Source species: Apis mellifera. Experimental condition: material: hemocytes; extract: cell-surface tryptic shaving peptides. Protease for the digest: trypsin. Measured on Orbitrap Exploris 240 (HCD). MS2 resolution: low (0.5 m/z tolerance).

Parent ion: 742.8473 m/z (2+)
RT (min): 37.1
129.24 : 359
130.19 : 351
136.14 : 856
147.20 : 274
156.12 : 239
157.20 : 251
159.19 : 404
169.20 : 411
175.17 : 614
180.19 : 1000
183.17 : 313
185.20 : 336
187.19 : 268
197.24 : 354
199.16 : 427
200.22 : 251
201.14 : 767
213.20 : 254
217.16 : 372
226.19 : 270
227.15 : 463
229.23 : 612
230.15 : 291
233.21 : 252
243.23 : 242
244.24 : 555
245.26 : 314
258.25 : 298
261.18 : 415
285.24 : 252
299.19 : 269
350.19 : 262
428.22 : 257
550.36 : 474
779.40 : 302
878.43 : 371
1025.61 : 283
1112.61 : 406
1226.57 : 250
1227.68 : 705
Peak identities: 129.24 (y1-H2O+) | 136.14 (Y immonium) | 147.20 (y1+) | 226.19 (y2-H2O+) | 244.24 (y2+) | 285.24 (b2+) | 1112.61 (y10+)
Proposed sequence: HFSGYFDTEVGPK as its M+1 isotope
Match confidence: 45%
Alternative assignments: VELNAYYYYMR, probability 10%
Neutral mass: 1483.680 Da (M+1 peak)